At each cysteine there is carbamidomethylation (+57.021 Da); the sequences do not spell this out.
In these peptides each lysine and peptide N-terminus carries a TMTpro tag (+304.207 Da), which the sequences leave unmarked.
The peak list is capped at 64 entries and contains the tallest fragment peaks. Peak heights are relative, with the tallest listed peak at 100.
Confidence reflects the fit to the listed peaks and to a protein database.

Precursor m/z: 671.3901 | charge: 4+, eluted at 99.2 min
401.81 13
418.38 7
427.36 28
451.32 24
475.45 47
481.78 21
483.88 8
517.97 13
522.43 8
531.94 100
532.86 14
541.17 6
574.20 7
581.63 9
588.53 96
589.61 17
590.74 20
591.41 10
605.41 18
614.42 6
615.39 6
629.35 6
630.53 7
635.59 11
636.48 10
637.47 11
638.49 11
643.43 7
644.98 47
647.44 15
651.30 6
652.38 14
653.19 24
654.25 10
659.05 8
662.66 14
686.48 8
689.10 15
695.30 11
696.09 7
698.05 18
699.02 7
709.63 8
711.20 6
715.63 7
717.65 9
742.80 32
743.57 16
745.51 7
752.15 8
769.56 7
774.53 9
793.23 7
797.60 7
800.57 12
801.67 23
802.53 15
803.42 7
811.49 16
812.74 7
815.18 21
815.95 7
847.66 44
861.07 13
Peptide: IFSPNVVNLTLVDLPGM(ox)TK
ID confidence: 98%
PTMs: oxidation on M17 | Molecular formula: C110[13C]14H206N24[15N]4O34S | Calculated mass: 2681.5323 Da | Cleavages seen: 10 of 18 | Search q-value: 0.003 | Source protein: Dynamin-1-like protein (DNM1L, O00429) | Species: Homo sapiens | Precursor neutral mass: 2681.531 Da | Order taken from the database: F2-S3, P4-V6, D13-T18
Matched peaks: [(588.53, "b8^2"), (644.98, "b9^2"), (742.80, "b11-18^2"), (451.32, "y1"), (801.67, "b12^2"), (698.05, "y10^2"), (811.49, "y12^2"), (647.44, "y9^2"), (652.38, "b3"), (861.07, "y13^2"), (752.15, "b11^2"), (418.38, "b1")]

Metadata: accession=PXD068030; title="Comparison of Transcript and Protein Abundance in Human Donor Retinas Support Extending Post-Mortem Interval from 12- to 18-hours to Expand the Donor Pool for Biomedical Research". The sample was taken from Homo sapiens. The sample: material: retina (macular punch inferior to fovea); mixed in multiplex: post-mortem interval 12 h and 18 h, 7 donors; fraction: high pH fraction 35% acetonitrile. Protease: trypsin. Acquisition: CID on Orbitrap Eclipse. Fragment tolerance: 0.5 m/z.